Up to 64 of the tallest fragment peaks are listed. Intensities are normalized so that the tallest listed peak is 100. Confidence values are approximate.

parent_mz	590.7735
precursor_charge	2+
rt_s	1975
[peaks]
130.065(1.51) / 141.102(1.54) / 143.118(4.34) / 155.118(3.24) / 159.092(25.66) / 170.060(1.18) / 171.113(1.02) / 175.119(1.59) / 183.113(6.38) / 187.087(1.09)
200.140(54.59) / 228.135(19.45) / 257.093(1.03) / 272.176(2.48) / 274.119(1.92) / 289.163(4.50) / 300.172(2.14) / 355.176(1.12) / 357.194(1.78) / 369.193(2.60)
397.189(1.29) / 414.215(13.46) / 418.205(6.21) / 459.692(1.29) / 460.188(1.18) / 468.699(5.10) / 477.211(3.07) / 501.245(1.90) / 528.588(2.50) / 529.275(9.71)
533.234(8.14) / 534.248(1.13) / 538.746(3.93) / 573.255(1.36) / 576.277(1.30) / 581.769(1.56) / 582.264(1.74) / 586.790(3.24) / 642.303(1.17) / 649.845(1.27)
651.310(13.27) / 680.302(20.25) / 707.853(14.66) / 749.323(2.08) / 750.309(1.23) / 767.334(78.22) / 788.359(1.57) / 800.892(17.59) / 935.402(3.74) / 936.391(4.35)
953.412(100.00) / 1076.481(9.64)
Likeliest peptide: NLWSFDENR
How sure: 0.99
Formula: C52H73N15O17
Calculated monoisotopic mass: 1179.5309 Da
Precursor mass error: +1.3 ppm
Share of listed intensity explained: 77%
Bond coverage: 7 of 8
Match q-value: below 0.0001
Species: Ferrimicrobium acidiphilum
Observed mass: 1179.532 Da
Residues whose order the peaks leave open: N1-L2
Fragment matches:
* 175.119 = y1
* 289.163 = y2
* 418.205 = y3
* 533.234 = y4
* 680.302 = y5
* 767.334 = y6
* 953.412 = y7
* 477.211 = y7^2
* 228.135 = b2
* 414.215 = b3
* 501.245 = b4
* 749.323 = y6-H2O
* 750.309 = y6-NH3
* 935.402 = y7-H2O
* 936.391 = y7-NH3
* 468.699 = y7-NH3^2
* 397.189 = b3-NH3
* 200.140 = a2
* 581.769 = parent-H2O^2
* 582.264 = parent-NH3^2
* 272.176 = internal LW-CO
* 274.119 = internal WS
* 300.172 = internal LW
* 159.092 = immonium W

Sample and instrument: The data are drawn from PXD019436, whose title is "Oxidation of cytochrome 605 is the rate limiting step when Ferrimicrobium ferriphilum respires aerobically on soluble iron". The sample comes from Ferrimicrobium acidiphilum DSM 19497. Sample conditions: strain: DSM 19497; material: cells. The peptides result from digestion with trypsin. The instrument was Orbitrap Fusion, and the fragmentation method was HCD.